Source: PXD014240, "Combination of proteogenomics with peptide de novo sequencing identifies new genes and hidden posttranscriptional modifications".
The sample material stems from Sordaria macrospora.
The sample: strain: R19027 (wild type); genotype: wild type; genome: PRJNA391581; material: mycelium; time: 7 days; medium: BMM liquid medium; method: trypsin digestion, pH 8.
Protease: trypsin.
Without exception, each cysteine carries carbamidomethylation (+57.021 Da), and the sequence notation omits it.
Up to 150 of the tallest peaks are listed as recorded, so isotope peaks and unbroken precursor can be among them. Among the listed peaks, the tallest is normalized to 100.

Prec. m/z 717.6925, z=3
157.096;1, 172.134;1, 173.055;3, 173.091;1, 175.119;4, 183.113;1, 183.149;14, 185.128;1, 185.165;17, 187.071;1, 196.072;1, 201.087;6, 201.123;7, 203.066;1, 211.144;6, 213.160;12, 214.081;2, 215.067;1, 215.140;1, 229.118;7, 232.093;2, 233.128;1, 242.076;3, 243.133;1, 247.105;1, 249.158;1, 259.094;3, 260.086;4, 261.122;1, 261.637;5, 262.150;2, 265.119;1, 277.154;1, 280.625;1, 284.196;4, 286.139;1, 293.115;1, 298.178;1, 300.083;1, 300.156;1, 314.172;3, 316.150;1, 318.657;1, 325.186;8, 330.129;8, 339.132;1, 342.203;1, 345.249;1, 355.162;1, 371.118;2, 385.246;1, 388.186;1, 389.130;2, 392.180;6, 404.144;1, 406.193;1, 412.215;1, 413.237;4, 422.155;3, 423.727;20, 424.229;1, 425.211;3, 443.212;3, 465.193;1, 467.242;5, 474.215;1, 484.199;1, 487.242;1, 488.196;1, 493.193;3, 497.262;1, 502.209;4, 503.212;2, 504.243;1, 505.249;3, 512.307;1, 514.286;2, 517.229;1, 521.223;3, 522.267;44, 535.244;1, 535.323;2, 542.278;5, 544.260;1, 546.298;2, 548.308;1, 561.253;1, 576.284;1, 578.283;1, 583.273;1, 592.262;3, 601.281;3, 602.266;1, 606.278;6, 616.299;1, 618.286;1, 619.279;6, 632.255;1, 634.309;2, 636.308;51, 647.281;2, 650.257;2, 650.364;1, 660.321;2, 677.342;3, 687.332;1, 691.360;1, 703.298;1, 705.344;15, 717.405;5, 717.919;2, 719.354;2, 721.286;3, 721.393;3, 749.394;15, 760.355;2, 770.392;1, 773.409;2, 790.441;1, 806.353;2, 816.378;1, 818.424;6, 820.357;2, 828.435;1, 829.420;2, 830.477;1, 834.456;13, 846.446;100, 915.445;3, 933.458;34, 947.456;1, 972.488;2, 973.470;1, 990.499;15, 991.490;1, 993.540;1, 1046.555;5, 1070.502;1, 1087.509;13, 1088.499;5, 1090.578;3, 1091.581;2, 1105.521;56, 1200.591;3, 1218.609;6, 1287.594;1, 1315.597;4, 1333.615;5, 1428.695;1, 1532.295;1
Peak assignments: [(175.119, "y1 +R"), (262.150, "y2 +S"), (425.211, "y3 +Y"), (522.267, "y4 +P"), (261.637, "y4^2+"), (636.308, "y5 +N"), (318.657, "y5^2+"), (749.394, "y6 +I"), (846.446, "y7 +P"), (423.727, "y7^2+"), (467.242, "y8^2+ +S"), (990.499, "y9 +G"), (1105.521, "y10 +N[Deamidated]"), (213.160, "b2 +VL"), (284.196, "b3 +A"), (413.237, "b4 +E"), (542.278, "b5 +E"), (705.344, "b6 +Y"), (818.424, "b7 +L"), (933.458, "b8 +D"), (619.279, "y5-NH3"), (828.435, "y7-H2O"), (829.420, "y7-NH3"), (972.488, "y9-H2O"), (973.470, "y9-NH3"), (487.242, "y9-NH3^2+"), (1087.509, "y10-H2O"), (1088.499, "y10-NH3"), (544.260, "y10-H2O^2+"), (1428.695, "y13-H2O"), (687.332, "b6-H2O"), (915.445, "b8-H2O"), (1200.591, "b11-H2O"), (1287.594, "b12-H2O"), (185.165, "a2"), (385.246, "a4"), (514.286, "a5"), (173.055, "N[Deamidated]G internal"), (173.091, "AE-CO internal"), (183.149, "PI-CO internal"), (185.128, "LA internal"), (201.087, "AE internal"), (201.123, "LD-CO internal"), (211.144, "PI internal"), (229.118, "LD internal"), (233.128, "PY-CO internal"), (242.076, "N[Deamidated]GS-H2O internal"), (249.158, "YL-CO internal"), (259.094, "EE internal"), (260.086, "N[Deamidated]GS internal"), (261.122, "PY internal"), (265.119, "EY-CO internal"), (277.154, "YL internal"), (286.139, "IN[Deamidated]G internal"), (293.115, "EY internal"), (298.178, "SPI internal"), (314.172, "LAE internal"), (325.186, "PIN internal"), (330.129, "AEE internal"), (342.203, "LDI internal"), (392.180, "YLD internal"), (404.144, "EEY-H2O internal"), (422.155, "EEY internal"), (443.212, "LAEE internal"), (493.193, "AEEY internal"), (521.223, "EYLD internal"), (424.229, "y7^2+ 13C")]
What it could be:
- VLAEEYLDIN[Deamidated]GSPINPYSR	99%
Precursor mass error: +1.2 ppm; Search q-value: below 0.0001; Residues the ladder does not order: V1-L2